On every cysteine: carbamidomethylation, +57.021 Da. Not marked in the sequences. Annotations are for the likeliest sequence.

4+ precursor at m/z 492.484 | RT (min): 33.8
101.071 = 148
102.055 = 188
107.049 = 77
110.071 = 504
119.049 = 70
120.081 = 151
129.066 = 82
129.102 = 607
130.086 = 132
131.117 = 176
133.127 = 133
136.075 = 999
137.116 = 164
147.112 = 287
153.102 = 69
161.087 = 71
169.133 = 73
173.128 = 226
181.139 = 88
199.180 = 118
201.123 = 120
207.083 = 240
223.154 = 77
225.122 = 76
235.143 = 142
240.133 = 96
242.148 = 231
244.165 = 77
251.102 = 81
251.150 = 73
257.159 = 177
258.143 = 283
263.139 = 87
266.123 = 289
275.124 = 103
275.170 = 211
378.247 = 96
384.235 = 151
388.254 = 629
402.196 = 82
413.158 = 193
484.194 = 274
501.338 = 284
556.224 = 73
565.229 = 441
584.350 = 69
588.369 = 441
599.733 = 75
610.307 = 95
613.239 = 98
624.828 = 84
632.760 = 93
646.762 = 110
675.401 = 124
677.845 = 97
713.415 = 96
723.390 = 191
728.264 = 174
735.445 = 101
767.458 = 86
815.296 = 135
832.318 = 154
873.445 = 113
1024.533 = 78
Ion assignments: y1 +K 147.112, y2 +Q 275.170, y3 +L 388.254, y4 +I 501.338, y5 +S 588.369, y6 +S 675.401, y9 +ADY 1024.533, y12(2+) +DSK 677.845, b2 +HQ 266.123, b3 +M(ox) 413.158, b3(2+) 207.083, b4 +A 484.194, b5 +E 613.239, b6 +D 728.264, b7 +S 815.296, b10(2+) +KAD 565.229, b11(2+) +Y 646.762, y1-18 129.102, y1-17 130.086, y2-18 257.159, y2-17 258.143, b10-18(2+) 556.224, int(SI-28) 173.128, int(SI) 201.123, int(LQ) 242.148, int(YS) 251.102, int(DSKA) 402.196, Q immonium 101.071, E immonium 102.055, H immonium 110.071, Y immonium 136.075
Possible identities:
1. HQM(ox)AEDSKADYSSILQK - 99%
Elemental formula: C82H131N23O31S; Monoisotopic mass: 1965.9102 Da; Protein: Formin-binding protein 1 (FNBP1, Q96RU3); Protein positions: 180-196; Protein's organism: Homo sapiens; Precursor neutral mass: 1965.907 Da; Residues the ladder does not order: H1-Q2, A9-D10

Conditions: The sample was obtained from Homo sapiens. Protein digestion was performed with trypsin. Fragmentation = HCD.